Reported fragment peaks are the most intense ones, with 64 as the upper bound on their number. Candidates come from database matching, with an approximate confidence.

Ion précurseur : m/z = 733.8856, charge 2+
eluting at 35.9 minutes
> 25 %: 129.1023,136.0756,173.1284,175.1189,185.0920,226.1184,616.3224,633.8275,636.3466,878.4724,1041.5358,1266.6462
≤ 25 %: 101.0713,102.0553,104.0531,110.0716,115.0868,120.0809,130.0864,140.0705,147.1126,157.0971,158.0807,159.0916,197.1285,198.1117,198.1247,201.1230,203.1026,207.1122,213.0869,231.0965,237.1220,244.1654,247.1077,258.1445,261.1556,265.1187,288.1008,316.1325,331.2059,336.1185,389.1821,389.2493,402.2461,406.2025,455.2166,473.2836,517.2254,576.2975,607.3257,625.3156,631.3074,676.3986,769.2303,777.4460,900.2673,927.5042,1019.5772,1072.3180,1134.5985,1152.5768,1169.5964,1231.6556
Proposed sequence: TVPQYK[Glutaryl]YAAGVR (strong, 90%)
Modified residues: glutarylation on K6
Chemical formula: C67H103N17O20
Calculated mass: 1465.7565 Da
Organism: Homo sapiens
Residues whose order the peaks leave open: T1-V2, G10-V11
Peaks accounted for: 136.0756: imm(Y) | 1041.5358: y8 | 226.1184: internal PQ | 173.1284: a2 | 633.8275: y10²⁺ | 1266.6462: y10 | 636.3466: y6 | 129.1023: internal GV-CO | 175.1189: y1 | 878.4724: y7 | 1169.5964: y9 | 473.2836: y5 | 157.0971: internal GV | 101.0713: imm(Q) | 201.1230: b2 | 331.2059: y3 | 389.1821: internal PQY | 402.2461: y4 | 198.1247: internal PQ-CO | 1152.5768: y9-NH3 | 625.3156: y10-NH3²⁺ | 631.3074: internal PQYK[Glutaryl] | 197.1285: internal VP

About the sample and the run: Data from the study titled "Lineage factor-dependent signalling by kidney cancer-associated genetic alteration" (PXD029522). Origin (species): Homo sapiens. Experimental condition: material: cells; health: clear cell renal cell carcinoma; treatment: anti-PAX8 pull-down. The peptides come from proteins digested with trypsin. Which instrument and fragmentation? Q Exactive and HCD.